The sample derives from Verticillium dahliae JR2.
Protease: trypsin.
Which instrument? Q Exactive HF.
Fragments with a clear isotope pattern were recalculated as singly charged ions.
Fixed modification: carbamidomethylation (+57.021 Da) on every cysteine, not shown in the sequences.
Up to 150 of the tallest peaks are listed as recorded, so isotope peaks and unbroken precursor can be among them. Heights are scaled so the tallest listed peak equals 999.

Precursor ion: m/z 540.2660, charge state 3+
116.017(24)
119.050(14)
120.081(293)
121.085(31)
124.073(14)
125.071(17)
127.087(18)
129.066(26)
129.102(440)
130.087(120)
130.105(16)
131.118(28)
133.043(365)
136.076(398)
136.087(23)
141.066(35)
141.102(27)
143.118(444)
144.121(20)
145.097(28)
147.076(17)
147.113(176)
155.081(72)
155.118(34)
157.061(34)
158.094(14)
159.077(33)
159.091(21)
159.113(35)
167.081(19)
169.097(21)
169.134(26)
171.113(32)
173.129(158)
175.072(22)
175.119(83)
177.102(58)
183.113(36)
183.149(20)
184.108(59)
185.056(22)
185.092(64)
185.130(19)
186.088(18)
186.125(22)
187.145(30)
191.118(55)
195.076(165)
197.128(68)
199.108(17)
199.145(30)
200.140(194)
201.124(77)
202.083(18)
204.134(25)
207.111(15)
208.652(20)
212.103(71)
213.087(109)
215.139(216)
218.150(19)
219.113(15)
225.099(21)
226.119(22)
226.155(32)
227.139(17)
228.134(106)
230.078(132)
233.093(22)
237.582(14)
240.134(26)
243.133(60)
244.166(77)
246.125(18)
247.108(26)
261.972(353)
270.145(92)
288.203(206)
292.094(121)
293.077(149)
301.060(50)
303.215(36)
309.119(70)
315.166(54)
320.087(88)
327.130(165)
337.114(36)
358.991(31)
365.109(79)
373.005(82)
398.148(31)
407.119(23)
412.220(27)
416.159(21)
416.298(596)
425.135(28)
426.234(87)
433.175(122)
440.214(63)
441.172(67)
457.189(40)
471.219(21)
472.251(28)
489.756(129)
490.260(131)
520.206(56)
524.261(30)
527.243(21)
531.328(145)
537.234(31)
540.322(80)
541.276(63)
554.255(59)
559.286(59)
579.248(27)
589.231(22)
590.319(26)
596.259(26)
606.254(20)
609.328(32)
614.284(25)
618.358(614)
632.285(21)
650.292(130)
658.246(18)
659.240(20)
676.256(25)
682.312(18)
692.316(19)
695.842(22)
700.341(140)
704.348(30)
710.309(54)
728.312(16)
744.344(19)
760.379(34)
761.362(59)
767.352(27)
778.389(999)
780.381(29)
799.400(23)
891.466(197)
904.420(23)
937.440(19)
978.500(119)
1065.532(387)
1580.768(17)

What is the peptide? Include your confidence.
{"NPDNLSSLCSDLRK": "99%"}

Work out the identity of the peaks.
y1-H2O (129.10) | y1-NH3 (130.09) | y1-H2O isotope (130.11) | imm. C(cam) (133.04) | SS-CO internal (147.08) | y1 (147.11) | SS-H2O internal (157.06) | LS-CO internal (173.13) | SS internal (175.07) | LS-H2O internal (183.11) | a2 (184.11) | PD-CO internal (185.09) | b2-NH3 (195.08) | y3-NH3++ (200.14) | LS internal (201.12) | DN-CO internal (202.08) | y3++ (208.65) | b2 (212.10) | PD internal (213.09) | NL internal (228.13) | DN internal (230.08) | y2 (303.22) | b3-H2O (309.12) | NLS internal (315.17) | b3 (327.13) | y3 (416.30) | PDNL internal (440.21) | b4 (441.17) | SDLR internal (472.25) | y8++ (489.76) | y8++ isotope (490.26) | y9-H2O++ (524.26) | PDNLS internal (527.24) | y4 (531.33) | b5-NH3 (537.23) | b5 (554.26) | y5 (618.36) | y12-NH3++ (695.84) | y12++ (704.35) | b7-H2O (710.31) | b7 (728.31) | y6-H2O (760.38) | y6-NH3 (761.36) | y6 (778.39) | y7 (891.47) | y8 (978.50) | y9 (1065.53)

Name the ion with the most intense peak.
Peak at m/z 778.389, assigned y6: the last 6 residues (CSDLRK), charge 1+.

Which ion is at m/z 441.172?
m/z 441.172 is b4: the first 4 residues (NPDN), charge 1+.